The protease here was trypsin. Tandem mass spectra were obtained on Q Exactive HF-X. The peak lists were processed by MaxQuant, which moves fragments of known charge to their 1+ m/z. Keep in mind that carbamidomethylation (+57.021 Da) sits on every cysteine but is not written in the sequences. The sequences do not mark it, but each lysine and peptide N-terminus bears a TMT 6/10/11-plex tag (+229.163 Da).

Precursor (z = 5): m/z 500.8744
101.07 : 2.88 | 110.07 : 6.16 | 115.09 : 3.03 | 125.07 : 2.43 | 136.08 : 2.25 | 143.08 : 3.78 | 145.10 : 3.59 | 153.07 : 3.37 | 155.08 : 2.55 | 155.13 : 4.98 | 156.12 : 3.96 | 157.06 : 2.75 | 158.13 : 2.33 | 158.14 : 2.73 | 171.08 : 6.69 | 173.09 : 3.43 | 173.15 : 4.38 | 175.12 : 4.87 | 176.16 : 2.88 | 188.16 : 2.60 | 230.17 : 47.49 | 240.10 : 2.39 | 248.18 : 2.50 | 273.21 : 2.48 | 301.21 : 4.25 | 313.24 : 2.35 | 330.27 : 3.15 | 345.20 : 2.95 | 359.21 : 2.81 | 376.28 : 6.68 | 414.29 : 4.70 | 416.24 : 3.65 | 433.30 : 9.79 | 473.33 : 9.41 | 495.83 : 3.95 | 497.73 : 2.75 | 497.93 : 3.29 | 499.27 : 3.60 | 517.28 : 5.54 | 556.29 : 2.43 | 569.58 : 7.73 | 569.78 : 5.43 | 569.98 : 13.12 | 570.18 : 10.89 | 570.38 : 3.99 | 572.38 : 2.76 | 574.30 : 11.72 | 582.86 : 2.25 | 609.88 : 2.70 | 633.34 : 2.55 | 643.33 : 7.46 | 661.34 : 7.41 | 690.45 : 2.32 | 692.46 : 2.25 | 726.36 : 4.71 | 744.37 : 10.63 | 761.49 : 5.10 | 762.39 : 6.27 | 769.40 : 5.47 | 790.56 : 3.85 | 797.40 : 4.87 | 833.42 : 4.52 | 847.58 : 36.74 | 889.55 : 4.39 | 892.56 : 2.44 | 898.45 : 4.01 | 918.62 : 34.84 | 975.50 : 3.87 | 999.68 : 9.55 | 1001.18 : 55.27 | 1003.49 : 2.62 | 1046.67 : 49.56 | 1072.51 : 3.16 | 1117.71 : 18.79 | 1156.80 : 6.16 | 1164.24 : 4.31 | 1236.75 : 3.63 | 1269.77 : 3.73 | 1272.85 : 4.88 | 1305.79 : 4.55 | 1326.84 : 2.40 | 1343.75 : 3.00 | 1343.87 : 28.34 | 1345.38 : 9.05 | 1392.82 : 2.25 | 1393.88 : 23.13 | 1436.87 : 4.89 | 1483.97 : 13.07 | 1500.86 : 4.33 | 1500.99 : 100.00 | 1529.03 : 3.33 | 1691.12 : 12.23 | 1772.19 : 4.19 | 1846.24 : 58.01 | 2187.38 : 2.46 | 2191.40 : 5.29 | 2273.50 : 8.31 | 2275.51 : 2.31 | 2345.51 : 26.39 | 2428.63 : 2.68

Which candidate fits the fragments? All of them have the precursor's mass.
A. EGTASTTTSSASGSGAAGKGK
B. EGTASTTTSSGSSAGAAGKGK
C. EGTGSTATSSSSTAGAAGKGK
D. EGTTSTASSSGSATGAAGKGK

Best fit: C
How many b and y ions does each candidate match? 9 for A, 10 for B, 17 for C and 11 for D.

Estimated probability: 99%
Annotation: y1 +K (376.28); y2 +G (433.30); y3 +K (790.56); y4 +G (847.58); y5 +A (918.62); y7 +GA (1046.67); y8 +A (1117.71); y9(2+) +T (609.88); y10 +S (1305.79); y11 +S (1392.82); b1 +E (359.21); b2 +G (416.24); b3 +T (517.28); b4 +G (574.30); b5 +S (661.34); b6 +T (762.39); b7 +A (833.42); b3-18 (499.27); b4-18 (556.29); b5-18 (643.33); b6-18 (744.37); b9-18 (1003.49); a5 (633.34); tag ion (230.17)